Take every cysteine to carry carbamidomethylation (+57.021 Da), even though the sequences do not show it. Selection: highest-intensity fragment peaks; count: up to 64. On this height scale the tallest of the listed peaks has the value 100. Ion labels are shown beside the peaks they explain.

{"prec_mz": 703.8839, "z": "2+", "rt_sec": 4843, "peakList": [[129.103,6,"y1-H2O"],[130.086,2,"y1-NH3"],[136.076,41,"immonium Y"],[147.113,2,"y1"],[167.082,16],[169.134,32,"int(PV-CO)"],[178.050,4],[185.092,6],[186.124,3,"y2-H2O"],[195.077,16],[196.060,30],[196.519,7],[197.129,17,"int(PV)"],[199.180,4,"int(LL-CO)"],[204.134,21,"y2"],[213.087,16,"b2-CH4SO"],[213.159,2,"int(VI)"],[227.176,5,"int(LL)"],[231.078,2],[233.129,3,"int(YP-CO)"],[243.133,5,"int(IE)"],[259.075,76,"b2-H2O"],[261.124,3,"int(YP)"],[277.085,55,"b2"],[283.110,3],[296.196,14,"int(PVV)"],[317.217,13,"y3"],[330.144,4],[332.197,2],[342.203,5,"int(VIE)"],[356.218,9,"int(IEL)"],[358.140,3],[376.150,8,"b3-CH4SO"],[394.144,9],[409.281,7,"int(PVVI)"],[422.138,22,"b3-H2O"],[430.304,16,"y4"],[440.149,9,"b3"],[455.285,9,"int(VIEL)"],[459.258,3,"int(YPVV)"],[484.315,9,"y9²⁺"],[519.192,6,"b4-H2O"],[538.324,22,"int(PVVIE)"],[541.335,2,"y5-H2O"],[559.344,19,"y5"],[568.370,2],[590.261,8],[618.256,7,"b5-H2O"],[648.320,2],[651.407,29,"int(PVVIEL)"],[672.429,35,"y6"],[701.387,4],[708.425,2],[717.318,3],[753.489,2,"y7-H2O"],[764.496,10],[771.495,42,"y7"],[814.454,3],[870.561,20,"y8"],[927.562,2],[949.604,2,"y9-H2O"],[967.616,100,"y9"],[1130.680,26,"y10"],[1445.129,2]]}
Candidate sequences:
1. EM[Oxidation]YPVVIELLGK (very strong, 99%)
Modified residues: oxidation on M2
Chemical formula: C65H107N13O19S
Monoisotopic mass: 1405.7527 Da
Precursor mass error: +0.4 ppm
Explained intensity: 84%
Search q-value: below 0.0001
Source protein: SEC7 domain-containing protein (SMACR_09048, A0A8S8ZE57)
Protein positions: 1822-1833
Organism: Sordaria macrospora
Neutral mass: 1405.753 Da

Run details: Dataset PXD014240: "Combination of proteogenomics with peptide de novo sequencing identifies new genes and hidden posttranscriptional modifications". The analysed material came from Sordaria macrospora. Proteogenomics study refining the genome annotation of the model fungus Sordaria macrospora by combining database searches, six-frame translation and de novo peptide sequencing. Wild-type mycelium was grown in different media (BMM, CM, SWG) and for different times (2 to 7 days) to cover developmental and physiological states, including detection of A-to-I RNA editing events. Proteolysis: trypsin.